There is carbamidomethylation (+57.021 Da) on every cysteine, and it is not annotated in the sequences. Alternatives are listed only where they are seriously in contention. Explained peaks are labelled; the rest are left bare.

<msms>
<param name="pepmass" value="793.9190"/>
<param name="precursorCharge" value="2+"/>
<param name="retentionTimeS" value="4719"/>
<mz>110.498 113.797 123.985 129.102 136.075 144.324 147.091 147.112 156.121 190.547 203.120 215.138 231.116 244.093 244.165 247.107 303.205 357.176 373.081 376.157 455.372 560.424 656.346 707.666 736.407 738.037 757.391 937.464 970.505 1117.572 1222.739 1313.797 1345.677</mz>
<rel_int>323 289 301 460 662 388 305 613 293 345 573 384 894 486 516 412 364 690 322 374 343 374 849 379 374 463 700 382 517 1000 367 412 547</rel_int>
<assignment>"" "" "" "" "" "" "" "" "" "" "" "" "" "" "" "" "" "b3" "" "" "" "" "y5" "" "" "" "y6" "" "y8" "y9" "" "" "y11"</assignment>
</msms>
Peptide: IQDIFNVTPQQQR
How sure: 99%
Modifications: none
Precursor mass error: +1.4 ppm
Intensity explained: 27%
From protein: E3 ubiquitin-protein ligase UHRF (UHRF2, A0A671YCG4)
Measured neutral mass: 1585.823 Da
Order taken from the database: I1-Q2, N6-V7, P9-R13

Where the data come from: The biological source of the sample is Sparus aurata. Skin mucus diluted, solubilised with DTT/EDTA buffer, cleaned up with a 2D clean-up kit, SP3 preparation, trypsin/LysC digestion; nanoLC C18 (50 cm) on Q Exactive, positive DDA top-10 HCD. Sample conditions: material: skin mucus; treatment: hypoxia. The digestion used trypsin. The peptides were measured on Q Exactive.